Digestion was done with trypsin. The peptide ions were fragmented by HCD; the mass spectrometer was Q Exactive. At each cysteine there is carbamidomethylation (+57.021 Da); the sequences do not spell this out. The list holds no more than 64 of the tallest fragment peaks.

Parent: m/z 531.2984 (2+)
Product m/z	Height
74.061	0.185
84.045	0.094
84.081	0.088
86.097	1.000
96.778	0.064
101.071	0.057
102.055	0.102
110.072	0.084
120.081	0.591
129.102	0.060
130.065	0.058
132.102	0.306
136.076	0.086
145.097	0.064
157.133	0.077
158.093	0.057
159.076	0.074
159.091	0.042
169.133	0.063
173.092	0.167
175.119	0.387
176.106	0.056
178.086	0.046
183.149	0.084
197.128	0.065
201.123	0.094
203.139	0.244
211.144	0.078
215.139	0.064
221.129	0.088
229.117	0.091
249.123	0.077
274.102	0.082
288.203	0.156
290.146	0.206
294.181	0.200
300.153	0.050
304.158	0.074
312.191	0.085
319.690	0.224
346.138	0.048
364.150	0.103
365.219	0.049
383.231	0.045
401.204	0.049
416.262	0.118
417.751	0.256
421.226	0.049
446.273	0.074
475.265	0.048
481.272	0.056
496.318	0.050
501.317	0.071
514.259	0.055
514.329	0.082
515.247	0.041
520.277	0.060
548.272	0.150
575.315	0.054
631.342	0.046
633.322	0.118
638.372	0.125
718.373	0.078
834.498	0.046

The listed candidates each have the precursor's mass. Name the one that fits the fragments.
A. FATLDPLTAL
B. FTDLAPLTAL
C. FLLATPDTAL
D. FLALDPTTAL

Selected: B, FTDLAPLTAL. Counting the matched b and y ions gives 4 for A, 6 for B, 2 for C and 2 for D.

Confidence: very strong
Ions assigned: 132.102 y1+, 203.139 y2+, 514.329 y5+, 249.123 b2+, 364.150 b3+, 548.272 b5+, 496.318 y5-H2O+, 346.138 b3-H2O+, 221.129 a2+, 520.277 a5+, 294.181 internal PLT-H2O, 300.153 internal DLA, 312.191 internal PLT, 383.231 internal APLT, 401.204 internal TDLA, 74.061 Imm-T, 86.097 Imm-L/I, 120.081 Imm-F